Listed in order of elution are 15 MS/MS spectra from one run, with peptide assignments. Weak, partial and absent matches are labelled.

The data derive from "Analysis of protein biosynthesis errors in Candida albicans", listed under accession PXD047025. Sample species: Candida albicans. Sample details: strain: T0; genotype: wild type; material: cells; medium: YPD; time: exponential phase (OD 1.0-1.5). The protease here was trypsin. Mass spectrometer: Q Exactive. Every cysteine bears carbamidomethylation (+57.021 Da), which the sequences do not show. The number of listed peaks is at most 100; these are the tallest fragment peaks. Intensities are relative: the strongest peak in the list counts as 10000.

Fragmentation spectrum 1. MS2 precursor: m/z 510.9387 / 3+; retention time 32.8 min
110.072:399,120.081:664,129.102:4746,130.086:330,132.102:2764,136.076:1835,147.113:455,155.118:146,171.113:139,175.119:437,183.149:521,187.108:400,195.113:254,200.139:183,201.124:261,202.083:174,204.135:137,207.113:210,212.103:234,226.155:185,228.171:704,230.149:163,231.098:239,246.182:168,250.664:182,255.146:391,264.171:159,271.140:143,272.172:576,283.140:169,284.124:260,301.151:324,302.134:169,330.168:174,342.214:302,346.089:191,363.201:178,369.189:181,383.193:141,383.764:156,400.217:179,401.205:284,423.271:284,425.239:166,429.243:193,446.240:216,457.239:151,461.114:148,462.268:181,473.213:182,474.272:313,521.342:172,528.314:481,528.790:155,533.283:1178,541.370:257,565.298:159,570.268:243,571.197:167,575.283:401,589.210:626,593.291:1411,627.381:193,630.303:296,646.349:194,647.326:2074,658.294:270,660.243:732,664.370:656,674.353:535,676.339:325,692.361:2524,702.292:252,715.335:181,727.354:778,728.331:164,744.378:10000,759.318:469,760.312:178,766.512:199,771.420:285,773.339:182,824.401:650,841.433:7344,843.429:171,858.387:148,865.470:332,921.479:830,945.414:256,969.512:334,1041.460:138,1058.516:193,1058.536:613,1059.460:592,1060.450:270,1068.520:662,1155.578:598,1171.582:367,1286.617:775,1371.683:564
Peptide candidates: {"VKNSVVAKDDDDLL": "highly likely, 90%"}
Matched peaks: 132.102 y1, 228.171 b2, 342.214 b3, 429.243 b4, 528.314 b5, 627.381 b6, 528.790 b10^2, 1171.582 b11, 1286.617 b12, 462.268 b9-18^2
Probable second peptide in the scan: KYATEVPPNFNPR, charge 3, m/z 511.60; its peaks: 175.119 y1, 272.172 y2, 363.201 b3, 533.283 y4, 593.291 b5, 647.326 y5, 692.361 b6, 744.378 y6, 841.433 y7

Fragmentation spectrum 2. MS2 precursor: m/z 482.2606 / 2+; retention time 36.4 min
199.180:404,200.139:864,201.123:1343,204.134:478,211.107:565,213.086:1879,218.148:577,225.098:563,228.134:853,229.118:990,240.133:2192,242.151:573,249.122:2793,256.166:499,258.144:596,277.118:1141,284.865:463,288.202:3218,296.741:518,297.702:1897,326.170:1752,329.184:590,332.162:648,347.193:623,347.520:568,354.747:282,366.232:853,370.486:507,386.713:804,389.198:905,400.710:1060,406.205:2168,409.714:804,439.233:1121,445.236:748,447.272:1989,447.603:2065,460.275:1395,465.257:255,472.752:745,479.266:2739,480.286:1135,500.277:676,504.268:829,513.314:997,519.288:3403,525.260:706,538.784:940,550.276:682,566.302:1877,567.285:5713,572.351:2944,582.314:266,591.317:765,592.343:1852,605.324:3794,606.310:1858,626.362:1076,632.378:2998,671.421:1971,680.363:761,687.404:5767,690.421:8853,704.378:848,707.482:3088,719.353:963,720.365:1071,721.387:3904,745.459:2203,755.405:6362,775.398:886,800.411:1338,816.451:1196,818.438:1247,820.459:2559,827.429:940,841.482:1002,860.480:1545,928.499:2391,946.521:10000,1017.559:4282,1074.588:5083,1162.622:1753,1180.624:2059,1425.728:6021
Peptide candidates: {"FENLIEAK": "highly likely, 90%"}
Matched peaks: 218.148 y2, 347.193 y3, 460.275 y4, 687.404 y6, 816.451 y7, 277.118 b2, 200.139 y2-18, 201.123 y2-17, 329.184 y3-18, 249.122 a2

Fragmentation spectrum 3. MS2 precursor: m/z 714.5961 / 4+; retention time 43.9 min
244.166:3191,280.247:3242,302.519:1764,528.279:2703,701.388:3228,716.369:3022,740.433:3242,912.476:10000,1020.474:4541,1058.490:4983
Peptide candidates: {"KGDNIIVLNECWNNDGTPNKFNHR": "about even, 60%"}
Matched peaks: 701.388 y5, 912.476 y7, 1058.490 y17^2, 528.279 b5, 740.433 b7

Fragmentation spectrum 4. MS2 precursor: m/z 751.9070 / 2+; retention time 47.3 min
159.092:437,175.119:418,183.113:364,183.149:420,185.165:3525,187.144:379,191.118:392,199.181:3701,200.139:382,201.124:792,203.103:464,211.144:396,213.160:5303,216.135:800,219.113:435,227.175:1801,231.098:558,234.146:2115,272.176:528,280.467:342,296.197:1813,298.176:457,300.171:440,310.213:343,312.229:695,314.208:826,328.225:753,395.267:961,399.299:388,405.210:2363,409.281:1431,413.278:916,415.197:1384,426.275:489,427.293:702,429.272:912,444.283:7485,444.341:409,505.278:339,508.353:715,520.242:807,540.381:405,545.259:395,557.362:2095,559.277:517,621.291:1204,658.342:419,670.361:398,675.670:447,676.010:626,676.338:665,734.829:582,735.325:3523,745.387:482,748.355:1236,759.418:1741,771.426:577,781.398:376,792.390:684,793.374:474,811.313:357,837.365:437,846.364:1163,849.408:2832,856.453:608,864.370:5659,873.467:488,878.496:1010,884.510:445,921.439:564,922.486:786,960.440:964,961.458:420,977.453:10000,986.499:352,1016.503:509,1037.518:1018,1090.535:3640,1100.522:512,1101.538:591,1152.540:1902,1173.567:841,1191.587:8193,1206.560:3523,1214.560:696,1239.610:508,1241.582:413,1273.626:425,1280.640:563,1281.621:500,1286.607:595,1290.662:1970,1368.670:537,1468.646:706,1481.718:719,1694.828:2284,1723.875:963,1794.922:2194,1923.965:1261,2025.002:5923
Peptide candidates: {"VLVTLIENTDGSNK": "highly likely, 90%", "VLVTLIENTDGNSK": "less likely, 10%"}
Two adjacent residues could be the other way round.
Matched peaks, assuming the first: 405.210 y4, 520.242 y5, 621.291 y6, 735.325 y7, 864.370 y8, 977.453 y9, 1090.535 y10, 1191.587 y11, 1290.662 y12, 213.160 b2, 312.229 b3, 413.278 b4, 846.364 y8-18, 960.440 y9-17, 1173.567 y11-18, 1273.626 y12-17, 395.267 b4-18, 508.353 b5-18, 185.165 a2, 183.113 VT-18 internal, 201.124 VT internal, 296.197 LVT-18 internal, 314.208 LVT internal, 427.293 LVTL internal
Probable second peptide in the scan: LLTEAKDLSKDDYSDIPLSK, charge 3, m/z 751.06; its peaks: 227.175 b2, 234.146 y2, 328.225 b3, 444.283 y4, 557.362 y5, 771.426 b7, 884.510 b8, 922.486 y8, 1037.518 y9, 1152.540 y10, 1280.640 y11, 1723.875 y15, 1794.922 y16, 1923.965 y17, 2025.002 y18

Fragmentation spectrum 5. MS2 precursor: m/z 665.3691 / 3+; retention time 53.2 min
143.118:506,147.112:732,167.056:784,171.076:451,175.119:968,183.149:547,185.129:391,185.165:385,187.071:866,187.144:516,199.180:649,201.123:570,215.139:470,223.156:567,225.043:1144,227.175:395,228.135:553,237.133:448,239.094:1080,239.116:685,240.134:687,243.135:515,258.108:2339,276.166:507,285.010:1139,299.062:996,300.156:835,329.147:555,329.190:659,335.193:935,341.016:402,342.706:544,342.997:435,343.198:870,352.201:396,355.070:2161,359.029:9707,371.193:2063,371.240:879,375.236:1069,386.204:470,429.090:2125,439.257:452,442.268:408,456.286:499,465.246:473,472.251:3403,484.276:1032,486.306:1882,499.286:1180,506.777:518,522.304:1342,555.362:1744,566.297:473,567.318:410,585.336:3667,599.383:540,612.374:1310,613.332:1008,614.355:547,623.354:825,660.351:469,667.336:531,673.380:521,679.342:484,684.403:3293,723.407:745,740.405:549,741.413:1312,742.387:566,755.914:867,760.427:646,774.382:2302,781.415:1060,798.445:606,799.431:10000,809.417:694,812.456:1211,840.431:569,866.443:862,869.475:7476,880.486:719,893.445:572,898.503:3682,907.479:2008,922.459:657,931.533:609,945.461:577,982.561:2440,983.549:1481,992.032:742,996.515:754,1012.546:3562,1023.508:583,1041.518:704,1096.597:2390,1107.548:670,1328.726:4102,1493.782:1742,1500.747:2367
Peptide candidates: {"AGELLKEAGINVDVLHTSK": "almost certain, 99%"}
Matched peaks: 147.112 y1, 335.193 y3, 472.251 y4, 585.336 y5, 684.403 y6, 342.706 y6^2, 799.431 y7, 898.503 y8, 1012.546 y9, 506.777 y9^2, 755.914 y14^2, 258.108 b3, 371.193 b4, 484.276 b5, 612.374 b6, 741.413 b7, 812.456 b8, 869.475 b9, 982.561 b10, 1096.597 b11, 567.318 y5-18, 781.415 y7-18, 880.486 y8-18, 1493.782 y14-17, 723.407 b7-18, 343.198 a4, 187.071 GE internal, 199.180 LL-28 internal, 215.139 EL-28 internal, 227.175 LL internal, 228.135 IN internal, 239.116 HT internal, 243.135 EL internal, 300.156 GEL internal, 329.147 NVD internal, 386.204 KEAG internal, 442.268 LKEA internal, 465.246 DVLH internal

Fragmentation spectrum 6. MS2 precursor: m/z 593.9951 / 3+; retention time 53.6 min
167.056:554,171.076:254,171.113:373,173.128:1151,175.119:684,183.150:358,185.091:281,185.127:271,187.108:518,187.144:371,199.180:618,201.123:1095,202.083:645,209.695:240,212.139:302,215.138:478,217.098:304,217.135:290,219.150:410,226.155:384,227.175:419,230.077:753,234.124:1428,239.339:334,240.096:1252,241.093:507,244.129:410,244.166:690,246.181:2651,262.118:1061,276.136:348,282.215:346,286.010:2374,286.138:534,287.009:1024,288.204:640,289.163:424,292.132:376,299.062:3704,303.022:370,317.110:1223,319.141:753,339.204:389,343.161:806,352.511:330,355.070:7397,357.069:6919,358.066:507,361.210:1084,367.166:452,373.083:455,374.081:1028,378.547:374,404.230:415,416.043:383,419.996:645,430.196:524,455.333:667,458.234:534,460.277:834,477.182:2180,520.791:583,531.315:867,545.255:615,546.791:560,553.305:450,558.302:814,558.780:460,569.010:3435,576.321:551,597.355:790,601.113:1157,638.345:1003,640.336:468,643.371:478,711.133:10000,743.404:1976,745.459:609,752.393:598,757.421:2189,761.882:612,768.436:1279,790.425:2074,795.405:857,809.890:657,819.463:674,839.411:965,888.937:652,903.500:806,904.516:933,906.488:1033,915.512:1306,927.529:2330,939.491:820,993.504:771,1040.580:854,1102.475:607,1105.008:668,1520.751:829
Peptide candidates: {"KPFQGPLFLNPHAWK": "highly likely, 90%"}
Matched peaks: 404.230 y3, 638.345 y5, 752.393 y6, 226.155 b2, 558.302 b5, 768.436 b7, 915.512 b8

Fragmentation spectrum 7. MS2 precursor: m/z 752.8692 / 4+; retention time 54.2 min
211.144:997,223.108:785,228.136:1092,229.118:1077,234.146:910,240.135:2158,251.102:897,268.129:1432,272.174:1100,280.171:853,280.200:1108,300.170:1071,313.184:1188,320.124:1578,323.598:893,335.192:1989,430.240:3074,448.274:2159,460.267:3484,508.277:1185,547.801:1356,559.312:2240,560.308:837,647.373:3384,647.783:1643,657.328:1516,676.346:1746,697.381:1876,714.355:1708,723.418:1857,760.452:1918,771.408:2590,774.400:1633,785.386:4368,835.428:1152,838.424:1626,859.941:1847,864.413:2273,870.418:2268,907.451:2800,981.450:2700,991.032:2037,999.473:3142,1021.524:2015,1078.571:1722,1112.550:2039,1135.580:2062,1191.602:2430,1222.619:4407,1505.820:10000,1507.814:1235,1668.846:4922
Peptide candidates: {"IWKYDAANNTYVEEAKLEGHTDWVR": "highly likely, 90%"}
Matched peaks: 460.267 y3, 676.346 y5, 870.418 y7, 999.473 y8, 1112.550 y9, 785.386 y13^2, 1668.846 y14, 300.170 b2, 981.450 y8-18, 1222.619 y10-18, 907.451 y15-18^2, 272.174 a2

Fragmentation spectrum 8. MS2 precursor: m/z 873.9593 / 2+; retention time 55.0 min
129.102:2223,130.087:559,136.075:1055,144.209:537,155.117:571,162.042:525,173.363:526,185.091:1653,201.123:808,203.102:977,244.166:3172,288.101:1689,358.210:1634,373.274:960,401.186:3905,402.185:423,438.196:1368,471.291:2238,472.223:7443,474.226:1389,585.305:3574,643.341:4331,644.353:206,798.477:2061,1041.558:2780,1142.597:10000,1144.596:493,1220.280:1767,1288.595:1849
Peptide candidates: {"STTTTITNEVIDLNPK": "highly likely, 90%"}
Matched peaks: 244.166 y2, 358.210 y3, 471.291 y4, 798.477 y7, 1041.558 y9, 1142.597 y10, 129.102 y1-18, 130.087 y1-17, 474.226 b5-18, 1144.596 b11-17, 185.091 TT-18 internal, 203.102 TT internal

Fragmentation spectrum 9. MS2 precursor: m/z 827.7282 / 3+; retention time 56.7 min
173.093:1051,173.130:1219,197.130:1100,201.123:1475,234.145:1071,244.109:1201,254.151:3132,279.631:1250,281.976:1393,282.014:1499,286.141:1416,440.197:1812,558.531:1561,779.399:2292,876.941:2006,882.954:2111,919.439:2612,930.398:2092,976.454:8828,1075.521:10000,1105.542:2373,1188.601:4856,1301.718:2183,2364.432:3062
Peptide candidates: {"ATVAGWSGDGDYIIVGHDNGYVSK": "highly likely, 90%"}
Matched peaks: 234.145 y2, 919.439 y8, 976.454 y9, 1075.521 y10, 1188.601 y11, 173.093 b2, 254.151 b3-18, 173.130 TV-28 internal, 201.123 TV internal, 244.109 GW internal

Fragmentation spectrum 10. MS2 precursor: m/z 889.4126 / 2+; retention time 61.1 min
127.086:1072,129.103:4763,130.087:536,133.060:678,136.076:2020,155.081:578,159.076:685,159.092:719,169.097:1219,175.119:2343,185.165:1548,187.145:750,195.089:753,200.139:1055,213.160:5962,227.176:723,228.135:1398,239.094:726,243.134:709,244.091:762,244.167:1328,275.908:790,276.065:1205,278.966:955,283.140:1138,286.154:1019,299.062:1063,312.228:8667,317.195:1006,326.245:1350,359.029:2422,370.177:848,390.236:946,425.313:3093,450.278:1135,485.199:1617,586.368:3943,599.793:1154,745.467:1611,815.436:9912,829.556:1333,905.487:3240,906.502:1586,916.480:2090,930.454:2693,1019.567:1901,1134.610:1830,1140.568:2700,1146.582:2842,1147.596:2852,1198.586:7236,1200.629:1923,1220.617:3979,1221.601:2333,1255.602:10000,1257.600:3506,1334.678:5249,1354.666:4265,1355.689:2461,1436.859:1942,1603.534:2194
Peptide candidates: {"DCPANSDICGVTSILR": "highly likely, 90%"}
Matched peaks: 175.119 y1, 745.467 y7, 905.487 y8, 1220.617 y11, 1334.678 y12, 276.065 b2

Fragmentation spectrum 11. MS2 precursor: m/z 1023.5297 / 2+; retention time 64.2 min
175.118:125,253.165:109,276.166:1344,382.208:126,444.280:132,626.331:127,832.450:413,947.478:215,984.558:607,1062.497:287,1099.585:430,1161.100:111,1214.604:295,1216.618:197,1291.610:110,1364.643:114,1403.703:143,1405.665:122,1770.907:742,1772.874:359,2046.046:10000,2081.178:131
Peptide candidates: {"LREMILIDDDLNTIDTR": "highly likely, 90%"}
Matched peaks: 175.118 y1, 276.166 y2, 832.450 y7, 947.478 y8, 1062.497 y9, 1403.703 y12, 984.558 b8, 1099.585 b9, 1214.604 b10, 1770.907 b15, 253.165 b2-17, 382.208 b3-17, 626.331 b5-17, 2046.046 precursor

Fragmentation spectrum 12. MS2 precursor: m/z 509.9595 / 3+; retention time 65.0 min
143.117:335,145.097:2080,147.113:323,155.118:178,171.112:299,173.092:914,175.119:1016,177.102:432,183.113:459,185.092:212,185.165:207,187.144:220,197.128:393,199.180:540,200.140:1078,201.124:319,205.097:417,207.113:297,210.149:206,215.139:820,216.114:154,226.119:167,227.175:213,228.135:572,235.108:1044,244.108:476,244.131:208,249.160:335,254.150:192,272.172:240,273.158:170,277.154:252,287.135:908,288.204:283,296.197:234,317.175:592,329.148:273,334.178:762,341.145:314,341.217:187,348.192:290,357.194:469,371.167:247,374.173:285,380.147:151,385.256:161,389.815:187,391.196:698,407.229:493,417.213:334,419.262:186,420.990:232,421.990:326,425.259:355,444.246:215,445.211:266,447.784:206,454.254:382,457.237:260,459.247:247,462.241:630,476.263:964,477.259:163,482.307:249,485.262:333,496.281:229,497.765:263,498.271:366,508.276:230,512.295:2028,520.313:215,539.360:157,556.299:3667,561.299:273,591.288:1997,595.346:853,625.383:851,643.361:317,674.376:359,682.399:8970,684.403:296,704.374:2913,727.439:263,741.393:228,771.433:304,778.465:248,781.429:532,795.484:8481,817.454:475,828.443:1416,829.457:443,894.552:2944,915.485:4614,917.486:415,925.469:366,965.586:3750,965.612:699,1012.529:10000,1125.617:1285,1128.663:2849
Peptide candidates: {"TANLYAVLGLSHLR": "almost certain, 99%"}
Matched peaks: 175.119 y1, 288.204 y2, 425.259 y3, 512.295 y4, 625.383 y5, 682.399 y6, 795.484 y7, 894.552 y8, 447.784 y8^2, 965.586 y9, 1128.663 y10, 173.092 b2, 287.135 b3, 778.465 y7-17, 145.097 a2, 143.117 AV-28 internal, 171.112 AV internal, 183.113 LS-18 internal, 200.140 NL-28 internal, 201.124 LS internal, 207.113 YA-28 internal, 228.135 NL internal, 235.108 YA internal, 249.160 LY-28 internal, 277.154 LY internal, 334.178 YAV internal, 341.217 AVLG internal, 348.192 LYA internal, 391.196 NLY internal
Probable second peptide in the scan: EIVTLGWIIPSGSKPFHR, charge 4, m/z 510.04; its peaks: 459.247 y3, 556.299 y4, 828.443 y7, 915.485 y8, 1012.529 y9, 1125.617 y10

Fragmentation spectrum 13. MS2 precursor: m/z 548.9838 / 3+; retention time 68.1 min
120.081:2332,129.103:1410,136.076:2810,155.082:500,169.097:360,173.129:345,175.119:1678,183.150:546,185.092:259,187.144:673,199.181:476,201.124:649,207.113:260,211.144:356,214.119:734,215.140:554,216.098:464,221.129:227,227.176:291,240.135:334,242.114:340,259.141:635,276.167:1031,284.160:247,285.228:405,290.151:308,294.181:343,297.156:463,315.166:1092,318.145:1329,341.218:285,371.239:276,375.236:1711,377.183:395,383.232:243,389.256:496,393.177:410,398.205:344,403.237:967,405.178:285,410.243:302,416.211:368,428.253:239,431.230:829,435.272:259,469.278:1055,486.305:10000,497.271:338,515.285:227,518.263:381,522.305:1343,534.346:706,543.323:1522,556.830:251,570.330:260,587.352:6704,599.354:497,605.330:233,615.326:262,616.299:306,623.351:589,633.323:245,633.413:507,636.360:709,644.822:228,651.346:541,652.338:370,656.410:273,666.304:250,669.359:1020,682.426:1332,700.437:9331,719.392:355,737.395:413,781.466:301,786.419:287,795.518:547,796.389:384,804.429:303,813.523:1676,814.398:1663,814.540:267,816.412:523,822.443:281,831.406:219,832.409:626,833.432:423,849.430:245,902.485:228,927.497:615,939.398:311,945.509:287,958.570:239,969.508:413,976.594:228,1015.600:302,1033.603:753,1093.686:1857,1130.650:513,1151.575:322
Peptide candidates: {"VNTLSPGYILTPLTR": "almost certain, 99%"}
Matched peaks: 175.119 y1, 276.167 y2, 389.256 y3, 486.305 y4, 587.352 y5, 294.181 y5^2, 700.437 y6, 813.523 y7, 976.594 y8, 1033.603 y9, 1130.650 y10, 214.119 b2, 315.166 b3, 428.253 b4, 515.285 b5, 669.359 b7, 832.409 b8, 945.509 b9, 259.141 y2-17, 371.239 y3-18, 469.278 y4-17, 570.330 y5-17, 682.426 y6-18, 795.518 y7-18, 958.570 y8-18, 1015.600 y9-18, 556.830 y10-18^2, 297.156 b3-18, 410.243 b4-18, 497.271 b5-18, 651.346 b7-18, 652.338 b7-17, 927.497 b9-18, 804.429 a8, 155.082 PG internal, 173.129 LS-28 internal, 183.150 PL-28 internal, 185.092 SP internal, 187.144 TL-28 internal, 199.181 IL-28 internal, 201.124 LS internal, 211.144 PL internal, 215.140 TL internal, 216.098 NT internal, 227.176 IL internal, 242.114 SPG internal, 318.145 PGY internal, 405.178 SPGY internal, 431.230 PGYI internal, 136.076 imm Y

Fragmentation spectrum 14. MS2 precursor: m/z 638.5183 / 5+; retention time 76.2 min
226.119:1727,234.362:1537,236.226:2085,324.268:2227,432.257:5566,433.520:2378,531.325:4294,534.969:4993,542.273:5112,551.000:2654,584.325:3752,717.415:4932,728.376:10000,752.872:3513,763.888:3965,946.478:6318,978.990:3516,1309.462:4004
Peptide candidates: {"DKTVKVWNTIGECMATLTGHNDWVSAVR": "highly likely, 90%"}
Matched peaks: 432.257 y4, 531.325 y5, 717.415 y6, 946.478 y8, 542.273 y9^2, 728.376 y13^2, 763.888 y14^2, 226.119 b2-18, 584.325 b10-18^2

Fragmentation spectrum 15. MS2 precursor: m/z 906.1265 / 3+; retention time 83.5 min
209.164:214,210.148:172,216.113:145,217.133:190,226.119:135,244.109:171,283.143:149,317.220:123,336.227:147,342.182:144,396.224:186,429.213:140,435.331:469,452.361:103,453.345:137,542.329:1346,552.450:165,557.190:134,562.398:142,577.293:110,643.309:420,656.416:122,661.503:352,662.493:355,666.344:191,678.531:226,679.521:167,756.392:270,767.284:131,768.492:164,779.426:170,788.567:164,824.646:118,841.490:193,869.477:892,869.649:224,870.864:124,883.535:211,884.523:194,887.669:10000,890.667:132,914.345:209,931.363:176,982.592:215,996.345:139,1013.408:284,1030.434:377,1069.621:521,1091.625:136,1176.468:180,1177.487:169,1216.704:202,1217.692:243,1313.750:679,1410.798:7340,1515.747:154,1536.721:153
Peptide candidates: {"LNENTDDEVYIPPFSVDLLPQGIK": "highly likely, 90%"}
Matched peaks: 317.220 y3, 542.329 y5, 768.492 y7, 883.535 y8, 982.592 y9, 1069.621 y10, 1216.704 y11, 1313.750 y12, 1410.798 y13, 931.363 b8, 1030.434 b9, 914.345 b8-17, 1013.408 b9-17, 1176.468 b10-17, 226.119 PQ internal, 342.182 PPF internal, 396.224 LPQG internal, 429.213 PPFS internal, 643.309 PPFSVD internal